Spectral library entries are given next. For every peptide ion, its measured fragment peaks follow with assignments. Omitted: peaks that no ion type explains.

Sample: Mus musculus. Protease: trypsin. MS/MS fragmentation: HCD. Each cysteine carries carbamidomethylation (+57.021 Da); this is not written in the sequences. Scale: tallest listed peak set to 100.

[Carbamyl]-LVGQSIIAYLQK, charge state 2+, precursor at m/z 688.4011
101.072 / 12 imm(Q); 129.103 / 80 a1+; 147.113 / 15 y1+; 157.097 / 100 b1+; 256.166 / 35 b2+; 257.161 / 13 y2-H2O+; 258.145 / 20 y2-NH3+; 275.171 / 22 y2+;
285.156 / 21 VGQ internal; 313.187 / 13 b3+; 348.192 / 14 IAY internal; 388.256 / 32 y3+; 510.268 / 12 b5-H2O+; 551.320 / 39 y4+; 622.357 / 48 y5+; 735.441 / 53 y6+;
848.525 / 21 y7+; 935.556 / 45 y8+; 1120.639 / 47 y10+; 1219.710 / 18 y11+
Probability correct: 85%